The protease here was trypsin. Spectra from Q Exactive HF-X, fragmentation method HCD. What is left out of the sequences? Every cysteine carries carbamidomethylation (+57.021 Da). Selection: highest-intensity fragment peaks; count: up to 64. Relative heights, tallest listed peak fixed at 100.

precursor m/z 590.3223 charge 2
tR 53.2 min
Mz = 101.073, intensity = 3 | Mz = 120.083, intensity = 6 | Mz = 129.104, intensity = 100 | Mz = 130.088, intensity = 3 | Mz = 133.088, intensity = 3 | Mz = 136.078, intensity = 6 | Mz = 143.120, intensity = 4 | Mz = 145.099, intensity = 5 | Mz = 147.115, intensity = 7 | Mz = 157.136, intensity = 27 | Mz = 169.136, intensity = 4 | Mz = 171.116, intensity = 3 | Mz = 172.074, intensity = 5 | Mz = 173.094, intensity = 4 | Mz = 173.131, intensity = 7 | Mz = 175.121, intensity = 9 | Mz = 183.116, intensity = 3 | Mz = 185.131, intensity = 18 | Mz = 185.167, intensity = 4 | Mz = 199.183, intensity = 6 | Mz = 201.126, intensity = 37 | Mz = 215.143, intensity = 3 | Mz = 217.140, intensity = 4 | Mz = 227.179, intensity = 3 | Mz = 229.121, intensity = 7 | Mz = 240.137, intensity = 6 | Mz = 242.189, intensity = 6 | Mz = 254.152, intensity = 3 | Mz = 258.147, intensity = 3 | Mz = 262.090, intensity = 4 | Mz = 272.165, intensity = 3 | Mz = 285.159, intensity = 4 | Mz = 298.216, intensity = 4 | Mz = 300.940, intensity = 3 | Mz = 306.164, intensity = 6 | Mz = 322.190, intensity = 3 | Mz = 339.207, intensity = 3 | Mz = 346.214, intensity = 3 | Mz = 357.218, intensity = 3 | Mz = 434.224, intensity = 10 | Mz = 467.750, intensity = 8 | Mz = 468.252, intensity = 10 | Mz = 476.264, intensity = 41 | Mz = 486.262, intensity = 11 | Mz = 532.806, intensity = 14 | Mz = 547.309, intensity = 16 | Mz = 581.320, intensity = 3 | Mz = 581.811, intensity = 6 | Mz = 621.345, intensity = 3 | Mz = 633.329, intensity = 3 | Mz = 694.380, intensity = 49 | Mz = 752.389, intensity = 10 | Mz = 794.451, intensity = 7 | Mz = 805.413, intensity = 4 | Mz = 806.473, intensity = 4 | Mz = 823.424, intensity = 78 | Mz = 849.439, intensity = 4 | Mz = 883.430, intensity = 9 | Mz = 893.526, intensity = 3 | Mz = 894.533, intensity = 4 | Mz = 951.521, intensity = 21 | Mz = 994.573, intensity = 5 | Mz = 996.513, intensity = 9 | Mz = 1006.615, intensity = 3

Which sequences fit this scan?
DLKEFLQMR (0.99)

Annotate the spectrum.
immonium Q at 101.073; immonium F at 120.083; y1 at 175.121; a2 at 201.126; b2 at 229.121; internal KE-H2O at 240.137; internal LK at 242.189; internal KE at 258.147; y2 at 306.164; b3-H2O at 339.207; b3 at 357.218; y3 at 434.224; y7-NH3^2 at 467.750; b4-H2O at 468.252; y7^2 at 476.264; b4 at 486.262; y8^2 at 532.806; y4 at 547.309; parent-H2O^2 at 581.320; parent-NH3^2 at 581.811; b5 at 633.329; y5 at 694.380; y6-H2O at 805.413; y6 at 823.424; y7 at 951.521

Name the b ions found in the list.
b2, b3, b4 and b5.

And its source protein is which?
Threonine--tRNA ligase (thrS, A0AAW9KAG6, Carnobacterium maltaromaticum), residues 227 to 235.

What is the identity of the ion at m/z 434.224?
m/z 434.224 corresponds to y3, i.e. the last 3 residues (QMR), charge 1+.